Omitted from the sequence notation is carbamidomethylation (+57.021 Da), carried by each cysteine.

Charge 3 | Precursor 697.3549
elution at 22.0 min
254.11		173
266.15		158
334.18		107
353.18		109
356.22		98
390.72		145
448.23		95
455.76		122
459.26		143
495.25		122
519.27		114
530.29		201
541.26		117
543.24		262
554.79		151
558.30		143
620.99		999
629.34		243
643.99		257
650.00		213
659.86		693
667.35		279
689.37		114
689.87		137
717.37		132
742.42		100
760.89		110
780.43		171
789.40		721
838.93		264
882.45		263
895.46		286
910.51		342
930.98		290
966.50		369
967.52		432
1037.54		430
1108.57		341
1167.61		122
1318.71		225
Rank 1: AASPSVGSDPLAAADIHASGPAK
How sure: 99%
Modified residues: none
Theoretical neutral mass: 2089.0440 Da
Error: -0.5 ppm
Matched intensity: 73%
Bond coverage: 16 of 22
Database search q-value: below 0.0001
Measured neutral mass: 2089.043 Da
Order not shown by the fragments: P10-L11, S19-K23
What each peak is:
mz,ion
459.26,y5
530.29,y6
667.35,y7
334.18,y7 2+
780.43,y8
390.72,y8 2+
895.46,y9
448.23,y9 2+
966.50,y10
1037.54,y11
519.27,y11 2+
1108.57,y12
554.79,y12 2+
1318.71,y14
659.86,y14 2+
717.37,y15 2+
760.89,y16 2+
789.40,y17 2+
838.93,y18 2+
882.45,y19 2+
930.98,y20 2+
620.99,y20 3+
650.00,y21 3+
495.25,b6-H2O
543.24,int(PSVGSD)

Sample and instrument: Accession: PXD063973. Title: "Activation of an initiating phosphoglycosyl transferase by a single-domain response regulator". Biological source: Myxococcus xanthus DK 1622. Experimental condition: strain: DK1622 background; material: cells. Proteins were digested with trypsin. Instrument: Orbitrap Exploris 480, HCD.